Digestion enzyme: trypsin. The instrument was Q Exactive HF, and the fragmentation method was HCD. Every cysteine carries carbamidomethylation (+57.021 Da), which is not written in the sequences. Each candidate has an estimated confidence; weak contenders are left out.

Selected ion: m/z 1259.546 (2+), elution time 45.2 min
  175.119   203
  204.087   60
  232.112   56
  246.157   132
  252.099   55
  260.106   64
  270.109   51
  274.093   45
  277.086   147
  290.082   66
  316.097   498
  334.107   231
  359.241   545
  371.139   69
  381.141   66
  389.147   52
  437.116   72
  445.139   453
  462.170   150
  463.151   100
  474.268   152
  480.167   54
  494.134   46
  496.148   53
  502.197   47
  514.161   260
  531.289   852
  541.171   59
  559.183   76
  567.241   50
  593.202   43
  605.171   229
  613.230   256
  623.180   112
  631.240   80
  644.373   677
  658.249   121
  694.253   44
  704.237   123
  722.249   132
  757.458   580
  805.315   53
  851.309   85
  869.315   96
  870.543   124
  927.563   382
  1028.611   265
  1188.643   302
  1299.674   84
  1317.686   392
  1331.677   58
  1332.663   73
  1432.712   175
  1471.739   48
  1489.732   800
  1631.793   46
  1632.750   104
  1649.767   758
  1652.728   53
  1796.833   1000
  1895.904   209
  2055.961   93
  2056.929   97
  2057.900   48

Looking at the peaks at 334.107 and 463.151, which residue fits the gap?
They sit 129.044 apart, and that matches glutamate (E) (residue mass 129.043).

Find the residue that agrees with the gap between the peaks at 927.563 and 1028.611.
The two peaks differ by 101.048; this matches threonine (T), residue mass 101.048.

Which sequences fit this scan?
{"EGM(+15.99)ECVFCGDECTGLLLGDLAR": "99%"}

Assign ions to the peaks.
175.119 (y1+); 232.112 (int. CV-CO); 246.157 (y2+); 260.106 (int. CV); 270.109 (b3-CH4SO+); 277.086 (int. M(+15.99)E); 290.082 (int. EC); 316.097 (b3-H2O+); 334.107 (b3+); 359.241 (y3+); 371.139 (int. ECV-H2O); 389.147 (int. ECV); 437.116 (int. M(+15.99)EC); 445.139 (b4-H2O+); 463.151 (b4+); 474.268 (y4+); 494.134 (int. GM(+15.99)EC); 531.289 (y5+); 559.183 (b5-CH4SO+); 605.171 (b5-H2O+); 623.180 (b5+); 644.373 (y6+); 658.249 (b6-CH4SO+); 694.253 (a6+); 704.237 (b6-H2O+); 722.249 (b6+); 757.458 (y7+); 805.315 (b7-CH4SO+); 851.309 (b7-H2O+); 869.315 (b7+); 870.543 (y8+); 927.563 (y9+); 1028.611 (y10+); 1188.643 (y11+); 1299.674 (y12-H2O+); 1317.686 (y12+); 1432.712 (y13+); 1489.732 (y14+); 1632.750 (y15-NH3+); 1649.767 (y15+); 1796.833 (y16+); 1895.904 (y17+)

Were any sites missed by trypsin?
Zero.

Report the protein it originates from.
Laminin subunit alpha-2 (A0A8D1EP26), residues 1572 to 1593; the same sequence is also encoded elsewhere (other genes: 22).

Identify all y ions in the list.
y1, y2, y3, y4, y5, y6, y7, y8, y9, y10, y11, y12, y13, y14, y15, y16 and y17.